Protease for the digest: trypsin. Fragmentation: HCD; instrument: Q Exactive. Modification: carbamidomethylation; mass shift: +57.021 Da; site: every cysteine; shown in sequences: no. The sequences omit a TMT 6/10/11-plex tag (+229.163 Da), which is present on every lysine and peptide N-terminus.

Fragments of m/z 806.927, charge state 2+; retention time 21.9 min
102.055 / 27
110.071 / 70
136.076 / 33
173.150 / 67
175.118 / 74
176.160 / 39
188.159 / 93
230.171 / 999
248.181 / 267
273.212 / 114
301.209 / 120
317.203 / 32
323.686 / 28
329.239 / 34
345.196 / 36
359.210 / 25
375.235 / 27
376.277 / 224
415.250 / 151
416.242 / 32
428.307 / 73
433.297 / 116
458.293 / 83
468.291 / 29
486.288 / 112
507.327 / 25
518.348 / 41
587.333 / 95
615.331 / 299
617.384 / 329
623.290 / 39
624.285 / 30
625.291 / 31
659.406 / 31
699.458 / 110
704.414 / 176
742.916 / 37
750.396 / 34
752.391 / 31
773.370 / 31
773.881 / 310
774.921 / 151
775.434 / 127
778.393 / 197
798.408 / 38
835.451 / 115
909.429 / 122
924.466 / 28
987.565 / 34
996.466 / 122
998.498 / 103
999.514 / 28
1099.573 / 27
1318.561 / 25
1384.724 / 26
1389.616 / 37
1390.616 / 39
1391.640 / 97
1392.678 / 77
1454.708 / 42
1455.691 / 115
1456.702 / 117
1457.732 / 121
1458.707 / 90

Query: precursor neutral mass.
1611.839 Da; that is (m/z − 1.00728) times 2.

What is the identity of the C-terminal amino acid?
Lysine, written K.

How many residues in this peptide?
The peptide is 11 residues long.

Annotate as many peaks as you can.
{"376.28": "y1 +K", "433.30": "y2 +G", "617.38": "y4 +PS", "704.41": "y5 +S", "835.45": "y6 +M", "301.21": "b1 +A", "415.25": "b2 +N", "486.29": "b3 +A", "615.33": "b4 +E", "778.39": "b5 +Y", "909.43": "b6 +M", "996.47": "b7 +S", "273.21": "a1", "458.29": "a3", "587.33": "a4", "750.40": "a5", "798.41": "prec-NH3++", "102.06": "immonium E", "136.08": "immonium Y", "230.17": "tag ion"}

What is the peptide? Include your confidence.
ANAEYMSPSGK 0.99

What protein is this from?
Metaxin-2 (MTX2, O75431), residues 61 to 71.

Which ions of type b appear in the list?
b1, b2, b3, b4, b5, b6 and b7.